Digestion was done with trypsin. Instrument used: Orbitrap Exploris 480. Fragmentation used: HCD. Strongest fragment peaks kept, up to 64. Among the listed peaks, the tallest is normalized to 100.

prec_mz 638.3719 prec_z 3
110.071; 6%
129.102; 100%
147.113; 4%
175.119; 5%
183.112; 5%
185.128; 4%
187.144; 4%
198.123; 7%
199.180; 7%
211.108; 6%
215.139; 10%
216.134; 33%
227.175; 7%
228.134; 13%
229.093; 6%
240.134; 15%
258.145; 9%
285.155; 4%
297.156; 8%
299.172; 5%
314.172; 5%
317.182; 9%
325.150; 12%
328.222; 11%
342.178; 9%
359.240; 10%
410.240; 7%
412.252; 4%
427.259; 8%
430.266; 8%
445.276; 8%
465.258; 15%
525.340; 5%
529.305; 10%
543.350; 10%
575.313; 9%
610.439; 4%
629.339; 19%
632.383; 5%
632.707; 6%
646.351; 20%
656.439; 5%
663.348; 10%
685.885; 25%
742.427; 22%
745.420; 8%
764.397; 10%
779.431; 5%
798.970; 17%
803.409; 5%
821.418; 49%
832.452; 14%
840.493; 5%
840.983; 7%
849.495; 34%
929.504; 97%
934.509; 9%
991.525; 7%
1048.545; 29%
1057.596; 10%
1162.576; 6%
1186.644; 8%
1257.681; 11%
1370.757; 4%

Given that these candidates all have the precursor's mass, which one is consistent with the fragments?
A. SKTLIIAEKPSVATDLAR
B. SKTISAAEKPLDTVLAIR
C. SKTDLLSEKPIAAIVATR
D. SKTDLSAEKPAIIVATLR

Choice A, SKTLIIAEKPSVATDLAR. How many b and y ions does each candidate match? 23 for A, 8 for B, 6 for C and 5 for D.

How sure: near certain, 99%
Labelled peaks:
929.504 y9
849.495 y16^2
216.134 b2
685.885 y13^2
742.427 y14^2
646.351 y6
629.339 y12^2
798.970 y15^2
465.258 y9^2
240.134 EK-H2O internal
832.452 y8
328.222 TLI internal
1257.681 y12
1057.596 y10
529.305 y10^2
215.139 TL internal
359.240 y3
543.350 b5
317.182 b3
575.313 y5
258.145 EK internal
1186.644 y11
430.266 b4
745.420 y7
227.175 LI internal
840.983 y16-NH3^2
199.180 LI-CO internal
198.123 b2-H2O
840.493 y16-H2O^2
525.340 b5-H2O
314.172 IAE internal
656.439 b6
175.119 y1
299.172 b3-H2O
187.144 TL-CO internal
1370.757 y13
412.252 b4-H2O
185.128 IA internal
Probably mixed in: LNGGLGTSMGLQK (2+), giving y1 147.113, b2 228.134, b3 285.155, b4 342.178, y4 445.276, y6 663.348, y7 764.397, y8 821.418, y10 991.525, y11 1048.545